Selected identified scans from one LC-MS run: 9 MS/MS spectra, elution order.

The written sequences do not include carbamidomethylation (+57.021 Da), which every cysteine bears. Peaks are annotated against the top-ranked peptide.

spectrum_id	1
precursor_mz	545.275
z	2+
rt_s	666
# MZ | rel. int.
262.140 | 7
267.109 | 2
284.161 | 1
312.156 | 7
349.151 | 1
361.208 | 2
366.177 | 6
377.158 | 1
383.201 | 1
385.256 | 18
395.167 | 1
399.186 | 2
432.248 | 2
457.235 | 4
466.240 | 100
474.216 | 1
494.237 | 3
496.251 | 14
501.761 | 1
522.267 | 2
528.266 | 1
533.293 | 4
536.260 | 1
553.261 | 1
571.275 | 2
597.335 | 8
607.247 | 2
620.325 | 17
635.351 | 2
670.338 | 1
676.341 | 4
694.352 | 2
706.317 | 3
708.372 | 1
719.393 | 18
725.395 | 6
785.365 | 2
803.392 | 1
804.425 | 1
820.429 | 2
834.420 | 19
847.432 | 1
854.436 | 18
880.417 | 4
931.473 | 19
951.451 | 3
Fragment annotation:
262.140	y2 +DK
361.208	y3 +V
432.248	y4 +A
533.293	y5 +T
620.325	y6 +S
719.393	y7 +V
834.420	y8 +D
931.473	y9 +P
466.240	y9^2+
501.761	y10^2+ +A
457.235	y9-H2O^2+
312.156	int PDV
399.186	int PDVS
571.275	int PDVSTA
Best candidate: SAPDVSTAVDK
How sure: secure
Modified residues: none
Molecular formula: C45H76N12O19
Matched intensity: 63%
Cleavages seen: 9 of 10
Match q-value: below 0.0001
Precursor neutral mass: 1088.535 Da
Further peaks fit a co-eluting peptide: VHEQPDPLR (2+, m/z 545.78): b3 366.177, y3 385.256, b4 494.237, y5 597.335, b6 706.317, y6 725.395, y7 854.436

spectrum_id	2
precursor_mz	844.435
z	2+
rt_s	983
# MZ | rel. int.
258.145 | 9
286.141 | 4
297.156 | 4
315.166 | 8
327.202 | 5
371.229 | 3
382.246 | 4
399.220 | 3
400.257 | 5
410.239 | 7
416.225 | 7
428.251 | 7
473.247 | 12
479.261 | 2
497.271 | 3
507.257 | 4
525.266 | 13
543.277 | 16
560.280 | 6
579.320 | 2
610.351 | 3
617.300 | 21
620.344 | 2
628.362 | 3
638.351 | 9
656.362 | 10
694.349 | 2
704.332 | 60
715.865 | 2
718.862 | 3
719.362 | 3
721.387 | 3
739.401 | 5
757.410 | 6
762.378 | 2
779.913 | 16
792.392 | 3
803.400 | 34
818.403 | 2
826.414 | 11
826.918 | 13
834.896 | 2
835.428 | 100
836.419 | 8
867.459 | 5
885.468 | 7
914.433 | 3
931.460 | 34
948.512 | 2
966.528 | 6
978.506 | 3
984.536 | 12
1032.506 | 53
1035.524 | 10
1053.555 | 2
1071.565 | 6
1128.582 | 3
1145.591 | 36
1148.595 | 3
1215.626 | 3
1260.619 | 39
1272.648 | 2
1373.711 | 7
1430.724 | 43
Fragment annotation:
416.225	y4
473.247	y5 +G
560.280	y6 +S
617.300	y7 +G
704.332	y8 +S
803.400	y9 +V
931.460	y10 +Q
1032.506	y11 +T
1145.591	y12 +L
1260.619	y13 +D
1373.711	y14 +L
1430.724	y15 +G
715.865	y15^2+
779.913	y16^2+ +K
258.145	b2 +EK
315.166	b3 +G
428.251	b4 +L
543.277	b5 +D
656.362	b6 +L
757.410	b7 +T
885.468	b8 +Q
984.536	b9 +V
1071.565	b10 +S
1128.582	b11 +G
1215.626	b12 +S
1272.648	b13 +G
914.433	y10-NH3
297.156	b3-H2O
410.239	b4-H2O
525.266	b5-H2O
638.351	b6-H2O
739.401	b7-H2O
867.459	b8-H2O
966.528	b9-H2O
1053.555	b10-H2O
400.257	a4
628.362	a6
835.428	precursor-H2O^2+
286.141	int GLD
Best candidate: EKGLDLTQVSGSGPSGR
How sure: secure
Modified residues: none
Molecular formula: C69H118N22O27
Matched intensity: 86%
Cleavages seen: 13 of 16
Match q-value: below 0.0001
Precursor neutral mass: 1686.855 Da

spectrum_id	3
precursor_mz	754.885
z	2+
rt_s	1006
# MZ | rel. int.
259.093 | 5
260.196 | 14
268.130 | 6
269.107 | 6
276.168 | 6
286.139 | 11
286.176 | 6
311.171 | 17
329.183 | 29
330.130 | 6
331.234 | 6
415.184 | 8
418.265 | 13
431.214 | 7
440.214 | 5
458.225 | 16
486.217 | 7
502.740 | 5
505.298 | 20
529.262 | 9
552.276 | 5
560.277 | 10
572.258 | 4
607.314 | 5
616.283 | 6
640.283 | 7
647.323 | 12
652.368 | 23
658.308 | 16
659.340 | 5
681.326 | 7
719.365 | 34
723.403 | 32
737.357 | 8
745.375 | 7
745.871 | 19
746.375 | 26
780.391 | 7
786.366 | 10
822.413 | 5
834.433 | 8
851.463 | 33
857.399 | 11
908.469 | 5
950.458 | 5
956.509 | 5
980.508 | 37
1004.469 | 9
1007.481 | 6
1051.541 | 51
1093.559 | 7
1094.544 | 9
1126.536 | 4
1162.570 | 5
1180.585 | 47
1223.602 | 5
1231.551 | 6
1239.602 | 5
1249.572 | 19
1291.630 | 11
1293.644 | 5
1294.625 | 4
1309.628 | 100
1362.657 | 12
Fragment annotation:
260.196	y2 +IK
331.234	y3 +A
418.265	y4 +S
505.298	y5 +S
652.368	y6 +F
723.403	y7 +A
851.463	y8 +Q
980.508	y9 +E
1051.541	y10 +A
1180.585	y11 +E
1309.628	y12 +E
719.365	y13^2+ +K
329.183	b3 +AKE
458.225	b4 +E
529.262	b5 +A
658.308	b6 +E
786.366	b7 +Q
857.399	b8 +A
1004.469	b9 +F
502.740	b9^2+
1249.572	b12 +SSA
1362.657	b13 +I
834.433	y8-NH3
1162.570	y11-H2O
1291.630	y12-H2O
311.171	b3-H2O
440.214	b4-H2O
1231.551	b12-H2O
616.283	b12-H2O^2+
745.871	precursor-H2O^2+
746.375	precursor-NH3^2+
259.093	int EE
330.130	int EEA
Best candidate: AKEEAEQAFSSAIK
How sure: secure
Modified residues: none
Molecular formula: C65H105N17O24
Matched intensity: 77%
Cleavages seen: 13 of 13
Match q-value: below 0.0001
Source protein: Flagellar assembly protein FliH (BHS09_11725, A0A4Y6DEC4)
Species: Myxococcus xanthus
Precursor neutral mass: 1507.755 Da

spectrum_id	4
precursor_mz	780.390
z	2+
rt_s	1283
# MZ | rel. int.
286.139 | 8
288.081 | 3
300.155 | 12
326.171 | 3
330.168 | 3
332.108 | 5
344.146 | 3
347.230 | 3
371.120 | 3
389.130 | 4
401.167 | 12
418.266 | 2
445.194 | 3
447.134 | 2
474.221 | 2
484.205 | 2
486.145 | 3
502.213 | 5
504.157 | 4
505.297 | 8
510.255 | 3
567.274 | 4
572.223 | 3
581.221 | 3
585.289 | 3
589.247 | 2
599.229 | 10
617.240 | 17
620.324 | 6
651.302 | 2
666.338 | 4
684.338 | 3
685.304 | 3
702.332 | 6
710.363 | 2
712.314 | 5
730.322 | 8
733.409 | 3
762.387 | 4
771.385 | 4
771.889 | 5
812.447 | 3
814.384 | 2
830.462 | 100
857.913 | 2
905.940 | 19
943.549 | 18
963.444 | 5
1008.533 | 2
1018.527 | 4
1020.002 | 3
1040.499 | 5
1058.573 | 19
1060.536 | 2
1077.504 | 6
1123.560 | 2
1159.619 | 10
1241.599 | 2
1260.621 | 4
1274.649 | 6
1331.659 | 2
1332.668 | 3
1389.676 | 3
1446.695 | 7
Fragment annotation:
347.230	y3 +TVK
418.266	y4 +A
505.297	y5 +S
620.324	y6 +D
733.409	y7 +L
830.462	y8 +P
943.549	y9 +L
1058.573	y10 +D
1159.619	y11 +T
1274.649	y12 +D
1389.676	y13 +D
1446.695	y14 +G
286.139	b3 +LGD
401.167	b4 +D
502.213	b5 +T
617.240	b6 +D
730.322	b7 +L
812.447	y8-H2O
484.205	b5-H2O
599.229	b6-H2O
712.314	b7-H2O
474.221	a5
589.247	a6
702.332	a7
771.385	precursor-H2O^2+
288.081	int GDD
326.171	int DLP
330.168	int TDL
332.108	int DDT
389.130	int GDDT
445.194	int DTDL
447.134	int DDTD
585.289	int PLDSAT
771.889	precursor-H2O^2+ isotope
Best candidate: LGDDTDLPLDSATVK
How sure: secure
Modified residues: none
Molecular formula: C66H110N16O27
Matched intensity: 72%
Cleavages seen: 12 of 14
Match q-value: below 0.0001
Source protein: Valine--tRNA ligase (valS, Q1D3Z2)
Species: Myxococcus xanthus
Precursor neutral mass: 1558.765 Da

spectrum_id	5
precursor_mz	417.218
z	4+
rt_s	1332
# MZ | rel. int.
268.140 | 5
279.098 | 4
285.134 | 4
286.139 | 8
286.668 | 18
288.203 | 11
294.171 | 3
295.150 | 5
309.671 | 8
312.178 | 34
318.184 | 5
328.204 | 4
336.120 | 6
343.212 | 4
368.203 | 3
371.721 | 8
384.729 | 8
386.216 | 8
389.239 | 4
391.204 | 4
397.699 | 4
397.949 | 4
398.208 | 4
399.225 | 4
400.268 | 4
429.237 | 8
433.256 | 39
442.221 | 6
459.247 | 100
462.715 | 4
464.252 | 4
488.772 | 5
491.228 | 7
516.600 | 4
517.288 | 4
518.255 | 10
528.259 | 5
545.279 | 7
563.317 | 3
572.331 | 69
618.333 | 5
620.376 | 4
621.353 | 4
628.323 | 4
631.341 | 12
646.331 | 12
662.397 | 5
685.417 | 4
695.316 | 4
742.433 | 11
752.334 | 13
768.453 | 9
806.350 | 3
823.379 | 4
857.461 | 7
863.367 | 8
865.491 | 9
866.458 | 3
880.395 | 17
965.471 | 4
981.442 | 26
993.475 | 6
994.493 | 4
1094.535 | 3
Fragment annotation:
312.178	y2 +HR
459.247	y3 +F
572.331	y4 +I
286.668	y4^2+
685.417	y5 +I
343.212	y5^2+
742.433	y6 +G
371.721	y6^2+
857.461	y7 +D
429.237	y7^2+
386.216	b3 +TQR
646.331	b5 +PY
462.715	b7^2+ +YD
981.442	b8 +G
491.228	b8^2+
1094.535	b9 +I
295.150	y2-NH3
442.221	y3-NH3
368.203	b3-H2O
628.323	b5-H2O
618.333	a5
279.098	int YD
285.134	int FH
286.139	int DGI
336.120	int YDG
399.225	int DGII
Best candidate: TQRPYYDGIIFHR
How sure: secure
Modified residues: none
Molecular formula: C77H112N22O20
Matched intensity: 59%
Cleavages seen: 8 of 12
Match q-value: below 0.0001
Source protein: Peptidyl-prolyl cis-trans isomerase (HNV28_13045, A0A7Y4IIM0)
Species: Myxococcus xanthus
Precursor neutral mass: 1664.843 Da

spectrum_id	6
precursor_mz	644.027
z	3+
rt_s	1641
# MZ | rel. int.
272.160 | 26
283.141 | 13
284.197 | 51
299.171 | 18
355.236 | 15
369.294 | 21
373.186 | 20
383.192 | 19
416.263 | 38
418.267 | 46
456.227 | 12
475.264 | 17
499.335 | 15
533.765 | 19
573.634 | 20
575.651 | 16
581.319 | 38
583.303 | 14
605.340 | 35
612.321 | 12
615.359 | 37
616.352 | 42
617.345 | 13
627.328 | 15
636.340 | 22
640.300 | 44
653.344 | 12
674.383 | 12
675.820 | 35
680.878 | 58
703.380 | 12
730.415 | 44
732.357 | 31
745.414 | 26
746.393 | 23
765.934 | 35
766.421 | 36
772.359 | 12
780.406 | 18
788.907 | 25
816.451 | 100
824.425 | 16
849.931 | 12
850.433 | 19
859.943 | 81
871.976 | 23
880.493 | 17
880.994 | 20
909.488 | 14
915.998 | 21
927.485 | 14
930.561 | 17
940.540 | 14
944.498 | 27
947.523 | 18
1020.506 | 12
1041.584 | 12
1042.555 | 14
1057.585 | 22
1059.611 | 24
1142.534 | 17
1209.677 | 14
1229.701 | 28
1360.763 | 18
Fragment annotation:
418.267	y4
930.561	y9
1059.611	y10 +E
1229.701	y12 +GI
615.359	y12^2+
1360.763	y13 +M
680.878	y13^2+
730.415	y14^2+ +V
765.934	y15^2+ +A
816.451	y16^2+ +T
880.493	y17^2+ +Q
915.998	y18^2+ +A
299.171	b3 +VAQ
1041.584	y10-H2O
871.976	y17-NH3^2+
383.192	b4-NH3
272.160	int TAV
880.994	y17^2+ isotope
Best candidate: VAQTAVMGIEIGKDVTLGK
How sure: secure
Modified residues: none
Molecular formula: C84H148N22O27S
Matched intensity: 35%
Cleavages seen: 10 of 18
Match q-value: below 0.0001
Precursor neutral mass: 1929.059 Da

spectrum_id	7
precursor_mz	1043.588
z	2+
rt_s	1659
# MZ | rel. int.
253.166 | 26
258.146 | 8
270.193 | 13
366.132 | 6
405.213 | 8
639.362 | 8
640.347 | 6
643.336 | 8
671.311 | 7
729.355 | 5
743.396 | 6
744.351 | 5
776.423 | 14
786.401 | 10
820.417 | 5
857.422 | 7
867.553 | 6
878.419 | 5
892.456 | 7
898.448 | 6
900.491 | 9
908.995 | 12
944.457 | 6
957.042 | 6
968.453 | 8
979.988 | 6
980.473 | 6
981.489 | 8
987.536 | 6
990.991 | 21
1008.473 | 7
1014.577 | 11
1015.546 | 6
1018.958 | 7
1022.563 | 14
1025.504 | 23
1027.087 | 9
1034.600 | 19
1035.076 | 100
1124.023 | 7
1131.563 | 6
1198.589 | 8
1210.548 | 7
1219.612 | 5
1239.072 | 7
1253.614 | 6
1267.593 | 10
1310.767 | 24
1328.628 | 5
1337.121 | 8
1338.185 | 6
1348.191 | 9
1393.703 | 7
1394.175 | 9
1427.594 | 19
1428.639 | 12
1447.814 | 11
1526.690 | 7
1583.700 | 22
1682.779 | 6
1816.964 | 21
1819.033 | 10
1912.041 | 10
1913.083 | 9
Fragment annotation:
867.553	y8
1310.767	y12
1447.814	y13 +H
1816.964	y17
908.995	y17^2+
270.193	b2 +LR
639.362	b6
776.423	b7 +H
1219.612	b11
1912.041	b18
900.491	y17-NH3^2+
253.166	b2-NH3
1034.600	precursor-H2O^2+
1035.076	precursor-NH3^2+
Best candidate: LRPSANHPAFQPLAQGLLR
How sure: probable
Modified residues: none
Molecular formula: C94H152N30O24
Matched intensity: 40%
Cleavages seen: 5 of 18
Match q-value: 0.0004
Source protein: Homogentisate 1,2-dioxygenase (hmgA, Q1D8L9)
Species: Myxococcus xanthus
Precursor neutral mass: 2085.161 Da

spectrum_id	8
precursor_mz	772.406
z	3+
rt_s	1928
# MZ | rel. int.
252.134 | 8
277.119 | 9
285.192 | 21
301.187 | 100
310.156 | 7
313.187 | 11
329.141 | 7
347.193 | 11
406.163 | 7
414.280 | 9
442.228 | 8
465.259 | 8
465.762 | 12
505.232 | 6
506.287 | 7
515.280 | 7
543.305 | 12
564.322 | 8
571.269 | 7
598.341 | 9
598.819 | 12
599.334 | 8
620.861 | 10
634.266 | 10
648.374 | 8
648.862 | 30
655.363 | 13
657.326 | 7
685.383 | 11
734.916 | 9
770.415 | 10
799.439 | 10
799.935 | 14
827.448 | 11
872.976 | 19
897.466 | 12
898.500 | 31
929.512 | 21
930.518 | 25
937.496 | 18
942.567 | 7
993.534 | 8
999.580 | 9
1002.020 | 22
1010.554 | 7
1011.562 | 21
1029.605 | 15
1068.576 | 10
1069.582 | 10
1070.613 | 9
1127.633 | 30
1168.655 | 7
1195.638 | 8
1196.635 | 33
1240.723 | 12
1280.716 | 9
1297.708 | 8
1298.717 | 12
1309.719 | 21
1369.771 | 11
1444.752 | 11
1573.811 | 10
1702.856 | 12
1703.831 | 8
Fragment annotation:
301.187	y3 +PGK
999.580	y9
1070.613	y10 +A
1127.633	y11 +G
564.322	y11^2+
1240.723	y12 +I
620.861	y12^2+
1369.771	y13 +E
685.383	y13^2+
734.916	y14^2+ +V
799.439	y15^2+ +E
872.976	y16^2+ +F
937.496	y17^2+ +E
1002.020	y18^2+ +E
313.187	b4
442.228	b5 +E
571.269	b6 +E
285.192	a4
406.163	int EEF
505.232	int EFEV
799.935	y15^2+ isotope
Best candidate: AGALEEFEVEIGATPHHIIPGK
How sure: secure
Modified residues: none
Molecular formula: C105H163N27O32
Matched intensity: 40%
Cleavages seen: 11 of 21
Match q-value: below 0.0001
Source protein: Uncharacterized protein (MXAN_2098, Q1DAJ7)
Species: Myxococcus xanthus
Precursor neutral mass: 2314.196 Da

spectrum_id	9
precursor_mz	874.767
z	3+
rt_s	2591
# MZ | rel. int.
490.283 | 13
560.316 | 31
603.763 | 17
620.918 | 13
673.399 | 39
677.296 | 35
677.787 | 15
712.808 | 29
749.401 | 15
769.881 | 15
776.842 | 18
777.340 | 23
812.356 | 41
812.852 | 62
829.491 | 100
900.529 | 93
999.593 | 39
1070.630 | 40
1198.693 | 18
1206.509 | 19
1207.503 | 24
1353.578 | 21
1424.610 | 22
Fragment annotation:
560.316	y5
673.399	y6 +L
829.491	y8 +GV
900.529	y9 +A
999.593	y10 +V
1070.630	y11 +A
1198.693	y12 +Q
1206.509	b11
603.763	b11^2+
1353.578	b12 +F
677.296	b12^2+
1424.610	b13 +A
712.808	b13^2+
776.842	b14^2+ +Q
812.356	b15^2+ +A
777.340	b14^2+ isotope
812.852	b15^2+ isotope
1207.503	b11 isotope
Best candidate: ADASFGRDEQEFAQAVAGVLANSIR
How sure: probable
Modified residues: none
Molecular formula: C112H176N34O39
Matched intensity: 90%
Cleavages seen: 9 of 24
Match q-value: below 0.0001
Source protein: histidine kinase (HNV28_01545, A0A4Y6CCL2)
Species: Myxococcus xanthus
Precursor neutral mass: 2621.279 Da

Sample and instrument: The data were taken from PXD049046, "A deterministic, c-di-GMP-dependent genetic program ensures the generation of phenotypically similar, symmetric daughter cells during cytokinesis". The sample was taken from Myxococcus xanthus. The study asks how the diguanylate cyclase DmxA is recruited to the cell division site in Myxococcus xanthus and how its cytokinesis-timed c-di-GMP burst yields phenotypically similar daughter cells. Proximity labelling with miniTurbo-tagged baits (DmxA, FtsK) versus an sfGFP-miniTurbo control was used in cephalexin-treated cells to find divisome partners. Recorded for this sample: material: cells; treatment: biotin 100 µM and cephalexin 35 µg/ml; time: 4 h; medium: 1% CTT liquid medium; extract: streptavidin enrichment of biotinylated proteins, on-bead tryptic digest. The proteins underwent trypsin digestion. Spectra from Orbitrap Exploris 480, fragmentation method HCD.